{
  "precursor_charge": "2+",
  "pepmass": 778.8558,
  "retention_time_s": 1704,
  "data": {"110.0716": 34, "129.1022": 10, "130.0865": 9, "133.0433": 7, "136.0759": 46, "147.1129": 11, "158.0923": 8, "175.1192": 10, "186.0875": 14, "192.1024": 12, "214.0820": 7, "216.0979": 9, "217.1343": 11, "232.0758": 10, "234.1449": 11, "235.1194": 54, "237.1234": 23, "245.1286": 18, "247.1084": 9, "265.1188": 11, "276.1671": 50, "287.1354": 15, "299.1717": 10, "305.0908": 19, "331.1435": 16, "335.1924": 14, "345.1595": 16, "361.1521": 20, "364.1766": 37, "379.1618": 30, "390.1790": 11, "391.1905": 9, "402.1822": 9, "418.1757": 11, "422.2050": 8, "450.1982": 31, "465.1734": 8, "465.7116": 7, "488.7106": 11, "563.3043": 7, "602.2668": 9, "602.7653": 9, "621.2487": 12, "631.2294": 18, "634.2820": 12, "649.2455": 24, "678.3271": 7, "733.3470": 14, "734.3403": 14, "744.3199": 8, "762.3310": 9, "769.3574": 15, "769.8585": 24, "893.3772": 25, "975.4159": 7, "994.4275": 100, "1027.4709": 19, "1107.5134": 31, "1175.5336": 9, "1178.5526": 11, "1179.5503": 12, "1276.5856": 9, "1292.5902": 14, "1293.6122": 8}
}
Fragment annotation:
175.12: y1 +R
276.17: y2 +T
391.19: y3 +D
634.28: y5 +NE
733.35: y6 +V
893.38: y7 +C[Carbamidomethyl]
994.43: y8 +T
1107.51: y9 +I
1178.55: y10 +A
1292.59: y11 +N
265.12: b2 +YT
379.16: b3 +N
450.20: b4 +A
158.09: y1-NH3
488.71: y8-H2O++
247.11: b2-H2O
361.15: b3-H2O
237.12: a2
422.21: a4
769.86: parent-H2O++
186.09: int. NA
216.10: int. TN
287.14: int. TNA
299.17: int. NAI
133.04: immonium C(cam)
136.08: immonium Y
1179.55: y10 iso1
Likeliest peptide: YTNAITC[Carbamidomethyl]VNEDTR (confidence 99%)
Mods: carbamidomethylation on C7
Molecular formula: C63H101N19O25S
Calculated monoisotopic mass: 1555.6937 Da
Explained intensity: 52%
Bond coverage: 10 of 12
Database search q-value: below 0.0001
Observed mass: 1555.697 Da
Stretches of unproven order: Y1-T2, N9-E10

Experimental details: For digestion, trypsin was used. Precursor fragmentation: HCD.